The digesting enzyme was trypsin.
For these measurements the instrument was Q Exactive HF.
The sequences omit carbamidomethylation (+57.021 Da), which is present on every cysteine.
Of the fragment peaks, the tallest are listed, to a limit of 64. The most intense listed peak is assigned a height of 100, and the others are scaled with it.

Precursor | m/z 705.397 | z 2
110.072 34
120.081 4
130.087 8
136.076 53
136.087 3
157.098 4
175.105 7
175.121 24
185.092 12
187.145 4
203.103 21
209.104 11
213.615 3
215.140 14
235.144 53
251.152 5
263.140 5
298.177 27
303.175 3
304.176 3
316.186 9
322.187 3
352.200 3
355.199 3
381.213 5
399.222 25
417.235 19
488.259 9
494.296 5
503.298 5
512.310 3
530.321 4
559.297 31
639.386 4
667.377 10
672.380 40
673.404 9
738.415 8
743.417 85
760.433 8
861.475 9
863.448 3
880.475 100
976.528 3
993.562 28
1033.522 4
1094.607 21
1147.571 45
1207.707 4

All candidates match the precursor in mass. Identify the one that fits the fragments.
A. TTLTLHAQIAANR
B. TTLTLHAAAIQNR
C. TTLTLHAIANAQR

C (TTLTLHAIANAQR). The counts of b and y ions that match are 13 for A, 13 for B and 16 for C.

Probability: 99%
Annotation:
175.121	y1
303.175	y2
488.259	y4
559.297	y5
672.380	y6
743.417	y7
880.475	y8
993.562	y9
1094.607	y10
1207.707	y11
203.103	b2
316.186	b3
417.235	b4
530.321	b5
667.377	b6
738.415	b7
863.448	y8-NH3
976.528	y9-NH3
185.092	b2-H2O
298.177	b3-H2O
399.222	b4-H2O
512.310	b5-H2O
175.105	a2
639.386	a6
187.145	internal TL-CO
209.104	internal HA
215.140	internal TL
251.152	internal LH
322.187	internal LHA
352.200	internal TLH
110.072	imm(H)